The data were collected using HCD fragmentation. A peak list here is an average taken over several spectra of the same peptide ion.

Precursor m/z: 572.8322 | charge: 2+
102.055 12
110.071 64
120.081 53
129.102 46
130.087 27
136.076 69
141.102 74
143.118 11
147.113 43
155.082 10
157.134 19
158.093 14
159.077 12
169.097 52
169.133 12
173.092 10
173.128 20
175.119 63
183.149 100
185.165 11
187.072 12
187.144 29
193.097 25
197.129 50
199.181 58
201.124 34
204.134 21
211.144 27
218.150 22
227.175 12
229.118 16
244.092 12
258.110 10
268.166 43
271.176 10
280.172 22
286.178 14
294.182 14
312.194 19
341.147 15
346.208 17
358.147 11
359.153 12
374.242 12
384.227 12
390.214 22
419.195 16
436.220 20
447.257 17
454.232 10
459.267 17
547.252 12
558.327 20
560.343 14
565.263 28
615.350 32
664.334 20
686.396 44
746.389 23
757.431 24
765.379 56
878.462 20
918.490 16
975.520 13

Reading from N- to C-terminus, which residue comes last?
Lysine [K].

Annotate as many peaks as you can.
199.181 a2
129.102 y1-18
147.113 y1
201.124 y2-17
130.087 y1-17
218.150 y2
447.257 y5
346.208 y4
918.490 y10
560.343 y6
227.175 b2
271.176 y3-18

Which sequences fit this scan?
1. IIDAATLTGAAK: 99%

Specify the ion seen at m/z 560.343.
m/z 560.343 is labelled y6, which refers to the last 6 residues (LTGAAK), charge 1+.